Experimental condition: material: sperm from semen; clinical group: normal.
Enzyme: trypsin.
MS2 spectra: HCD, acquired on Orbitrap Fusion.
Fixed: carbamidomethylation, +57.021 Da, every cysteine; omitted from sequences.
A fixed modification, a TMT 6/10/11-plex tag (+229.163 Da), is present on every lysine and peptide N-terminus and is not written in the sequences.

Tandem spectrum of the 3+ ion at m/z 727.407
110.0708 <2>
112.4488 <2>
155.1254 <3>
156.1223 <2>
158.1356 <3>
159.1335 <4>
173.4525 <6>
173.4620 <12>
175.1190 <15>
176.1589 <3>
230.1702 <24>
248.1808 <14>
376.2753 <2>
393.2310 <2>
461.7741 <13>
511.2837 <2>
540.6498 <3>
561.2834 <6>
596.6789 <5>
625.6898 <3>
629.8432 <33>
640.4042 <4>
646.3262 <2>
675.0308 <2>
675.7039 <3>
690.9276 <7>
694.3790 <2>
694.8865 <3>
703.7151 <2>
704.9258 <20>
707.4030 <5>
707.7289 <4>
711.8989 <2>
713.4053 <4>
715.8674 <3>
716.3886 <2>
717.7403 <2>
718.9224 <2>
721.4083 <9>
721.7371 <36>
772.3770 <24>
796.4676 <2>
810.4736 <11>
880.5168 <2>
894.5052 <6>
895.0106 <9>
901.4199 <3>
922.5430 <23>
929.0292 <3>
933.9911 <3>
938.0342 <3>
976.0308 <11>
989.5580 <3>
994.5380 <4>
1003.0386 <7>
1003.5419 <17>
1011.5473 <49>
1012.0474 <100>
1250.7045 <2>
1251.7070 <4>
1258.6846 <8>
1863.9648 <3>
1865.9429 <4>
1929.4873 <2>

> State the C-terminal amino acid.
Arginine (R).

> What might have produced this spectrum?
YKGDKEPNPASMR
ID confidence: near certain
Next best: nothing close

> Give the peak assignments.
y1 +R at 175.1190 | y5 at 561.2834 | y7 +PN at 772.3770 | y8 +E at 901.4199 | y9 +K at 1258.6846 | y9²⁺ at 629.8432 | y11²⁺ +GD at 715.8674 | b1 +Y at 393.2310 | b4 +KGD at 922.5430 | b4²⁺ at 461.7741 | b5²⁺ +K at 640.4042 | b6²⁺ +E at 704.9258 | b8²⁺ +PN at 810.4736 | b11²⁺ +PAS at 938.0342 | b11-H2O²⁺ at 929.0292 | p-H2O³⁺ at 721.4083 | p-NH3³⁺ at 721.7371 | whole tag at 230.1702

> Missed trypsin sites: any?
Yes; the enzyme missed 2, after K2 and K5.

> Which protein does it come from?
Ral GTPase-activating protein subunit beta (RALGAPB, Q86X10), residues 882 to 894.